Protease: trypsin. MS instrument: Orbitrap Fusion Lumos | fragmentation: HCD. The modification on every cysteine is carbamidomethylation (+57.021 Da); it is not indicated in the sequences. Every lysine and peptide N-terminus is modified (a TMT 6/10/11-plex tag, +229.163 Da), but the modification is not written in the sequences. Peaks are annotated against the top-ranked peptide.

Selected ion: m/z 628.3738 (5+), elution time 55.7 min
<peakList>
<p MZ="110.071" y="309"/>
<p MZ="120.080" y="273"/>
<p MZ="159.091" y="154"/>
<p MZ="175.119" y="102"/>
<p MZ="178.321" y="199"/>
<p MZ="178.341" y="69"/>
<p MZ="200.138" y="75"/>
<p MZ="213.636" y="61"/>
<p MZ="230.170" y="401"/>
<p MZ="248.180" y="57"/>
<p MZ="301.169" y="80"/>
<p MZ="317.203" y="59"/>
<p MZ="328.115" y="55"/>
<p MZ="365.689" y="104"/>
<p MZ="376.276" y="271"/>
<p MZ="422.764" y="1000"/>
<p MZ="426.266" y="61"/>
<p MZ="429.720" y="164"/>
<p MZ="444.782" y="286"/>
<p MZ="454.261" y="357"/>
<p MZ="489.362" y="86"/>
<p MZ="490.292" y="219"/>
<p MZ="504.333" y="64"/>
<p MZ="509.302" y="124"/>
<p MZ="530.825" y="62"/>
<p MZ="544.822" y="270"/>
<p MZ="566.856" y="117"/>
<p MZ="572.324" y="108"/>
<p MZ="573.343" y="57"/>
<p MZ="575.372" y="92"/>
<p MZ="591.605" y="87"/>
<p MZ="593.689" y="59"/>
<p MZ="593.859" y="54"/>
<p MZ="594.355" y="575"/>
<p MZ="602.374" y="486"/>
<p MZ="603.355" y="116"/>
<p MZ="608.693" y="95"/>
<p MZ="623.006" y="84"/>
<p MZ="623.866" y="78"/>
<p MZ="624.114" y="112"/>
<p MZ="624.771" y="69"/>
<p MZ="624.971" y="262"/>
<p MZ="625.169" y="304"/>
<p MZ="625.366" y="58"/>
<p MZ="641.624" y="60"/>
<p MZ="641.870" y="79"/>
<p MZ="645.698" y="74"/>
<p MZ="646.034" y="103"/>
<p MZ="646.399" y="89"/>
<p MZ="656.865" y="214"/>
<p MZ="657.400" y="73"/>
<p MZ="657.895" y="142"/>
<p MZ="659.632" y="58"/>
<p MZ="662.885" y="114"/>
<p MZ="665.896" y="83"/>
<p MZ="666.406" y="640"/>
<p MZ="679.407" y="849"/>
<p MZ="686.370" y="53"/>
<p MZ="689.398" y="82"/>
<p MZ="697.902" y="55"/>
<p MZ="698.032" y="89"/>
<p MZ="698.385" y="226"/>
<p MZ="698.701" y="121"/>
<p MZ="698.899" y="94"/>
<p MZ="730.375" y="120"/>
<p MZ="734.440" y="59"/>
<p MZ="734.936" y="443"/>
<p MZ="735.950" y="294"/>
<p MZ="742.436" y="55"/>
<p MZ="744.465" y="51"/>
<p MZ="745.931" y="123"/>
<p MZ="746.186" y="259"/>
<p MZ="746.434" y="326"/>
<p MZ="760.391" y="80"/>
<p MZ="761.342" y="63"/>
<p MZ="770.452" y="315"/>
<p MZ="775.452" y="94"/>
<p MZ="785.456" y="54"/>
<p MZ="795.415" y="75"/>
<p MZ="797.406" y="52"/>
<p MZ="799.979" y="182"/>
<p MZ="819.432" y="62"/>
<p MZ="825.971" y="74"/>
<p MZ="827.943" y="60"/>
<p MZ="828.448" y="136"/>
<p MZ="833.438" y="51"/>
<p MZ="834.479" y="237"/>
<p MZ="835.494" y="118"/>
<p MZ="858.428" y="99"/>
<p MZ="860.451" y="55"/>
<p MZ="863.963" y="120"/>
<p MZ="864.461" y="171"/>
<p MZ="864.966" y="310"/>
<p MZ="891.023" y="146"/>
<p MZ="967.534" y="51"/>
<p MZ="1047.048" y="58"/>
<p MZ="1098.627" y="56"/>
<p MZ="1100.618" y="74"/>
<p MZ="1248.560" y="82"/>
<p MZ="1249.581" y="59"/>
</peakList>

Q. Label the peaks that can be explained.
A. 110.071: imm. H, 230.170: whole tag, 317.203: b1, 376.276: y1, 444.782: b4++, 490.292: y9+++, 504.333: y2, 509.302: b5++, 544.822: b6++, 566.856: y6++, 575.372: y3, 593.859: y7-NH3++, 594.355: b7++, 602.374: y7++, 624.771: precursor-H2O^5, 624.971: precursor-NH3^5, 625.169: precursor-NH3^5 M+1, 625.366: precursor-NH3^5 M+2, 657.400: y8-H2O++, 657.895: y8-NH3++, 666.406: y8++, 679.407: b9++, 734.936: y9++, 735.950: b10++, 770.452: y10++, 775.452: y5, 799.979: b11++, 825.971: y11-NH3++, 834.479: y11++, 835.494: b12++, 891.023: y12++

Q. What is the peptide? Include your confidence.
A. SKVDEAVAVLQAHQAKEAAQK
Confidence: 99%
Other contenders: nothing close

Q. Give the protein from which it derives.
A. Polyadenylate-binding protein 1 (PABPC1, P11940), residues 605 to 625.

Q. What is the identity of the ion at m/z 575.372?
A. The peak at m/z 575.372 comes from y3, that is, the last 3 residues (AQK), charge 1+.

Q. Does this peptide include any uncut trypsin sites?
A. 2 missed: after K2 and K16.